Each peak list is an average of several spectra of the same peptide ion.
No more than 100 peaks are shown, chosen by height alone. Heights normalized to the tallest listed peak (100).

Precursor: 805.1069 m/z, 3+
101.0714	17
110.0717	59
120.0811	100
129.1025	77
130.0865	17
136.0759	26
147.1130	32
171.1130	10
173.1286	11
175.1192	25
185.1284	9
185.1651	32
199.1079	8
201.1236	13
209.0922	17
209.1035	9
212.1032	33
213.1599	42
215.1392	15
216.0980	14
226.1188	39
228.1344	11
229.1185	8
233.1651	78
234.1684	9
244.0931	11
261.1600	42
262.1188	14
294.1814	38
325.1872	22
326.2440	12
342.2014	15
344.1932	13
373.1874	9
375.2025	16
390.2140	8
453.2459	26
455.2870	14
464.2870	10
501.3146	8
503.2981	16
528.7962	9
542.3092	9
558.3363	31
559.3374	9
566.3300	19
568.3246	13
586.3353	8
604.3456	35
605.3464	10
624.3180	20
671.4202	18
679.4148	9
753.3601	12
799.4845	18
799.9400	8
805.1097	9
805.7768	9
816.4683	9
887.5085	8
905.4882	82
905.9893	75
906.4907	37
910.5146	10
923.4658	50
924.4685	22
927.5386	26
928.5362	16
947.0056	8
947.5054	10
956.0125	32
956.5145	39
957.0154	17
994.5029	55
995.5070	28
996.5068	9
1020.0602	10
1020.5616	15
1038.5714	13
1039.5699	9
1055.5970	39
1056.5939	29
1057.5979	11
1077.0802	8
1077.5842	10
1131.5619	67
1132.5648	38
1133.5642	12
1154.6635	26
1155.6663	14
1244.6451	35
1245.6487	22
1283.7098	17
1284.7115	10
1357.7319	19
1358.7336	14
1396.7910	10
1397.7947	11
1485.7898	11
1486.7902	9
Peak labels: [(120.0811, "Imm-F"), (905.4882, "y16++"), (233.1651, "a2"), (129.1025, "y1-H2O"), (905.9893, "y16++ iso1"), (1131.5619, "y10"), (110.0717, "Imm-H"), (994.5029, "y9"), (923.4658, "y8"), (261.1600, "b2"), (956.5145, "y17++ iso1"), (294.1814, "y2"), (1132.5648, "y10 iso1"), (906.4907, "y16++ iso2"), (1244.6451, "y11"), (604.3456, "b5"), (212.1032, "int. PN"), (956.0125, "y17++"), (147.1130, "y1"), (995.5070, "y9 iso1"), (453.2459, "int. PNIQ"), (1245.6487, "y11 iso1"), (325.1872, "int. PNI"), (924.4685, "y8 iso1"), (624.3180, "y5"), (566.3300, "int. PNIQI"), (1357.7319, "y12"), (130.0865, "y1-NH3"), (957.0154, "y17++ iso2"), (101.0714, "Imm-Q"), (375.2025, "b3"), (503.2981, "b4"), (1020.5616, "y18++ iso1"), (342.2014, "b6-H2O++"), (1358.7336, "y12 iso1"), (262.1188, "int. FN"), (1038.5714, "b9-H2O"), (344.1932, "int. NKT"), (753.3601, "y6"), (1133.5642, "y10 iso2"), (228.1344, "int. NI"), (1485.7898, "y13"), (947.5054, "y17-H2O++ iso1"), (1077.5842, "y19++ iso1"), (605.3464, "b5 iso1"), (910.5146, "b8-H2O"), (464.2870, "y4"), (1020.0602, "y18++"), (171.1130, "int. GL"), (234.1684, "a2 iso1"), (1039.5699, "b9-H2O iso1"), (1486.7902, "y13 iso1"), (528.7962, "b9++"), (209.1035, "int. HA"), (679.4148, "int. PNIQII"), (805.1097, "p+++"), (996.5068, "y9 iso2"), (799.9400, "y14++"), (947.0056, "y17-H2O++"), (586.3353, "b5-H2O"), (390.2140, "int. FNK"), (1077.0802, "y19++"), (199.1079, "int. TP")]
Candidates:
1) LFNKTPNIQIIHAGLEC(+57.02)GLFK	very high
Formula: C111H177N29O29S
Calculated monoisotopic mass: 2412.2988 Da
Intensity explained: 71%
Taxon: Escherichia coli

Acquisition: This sample is of Escherichia coli origin. Fragmentation | HCD.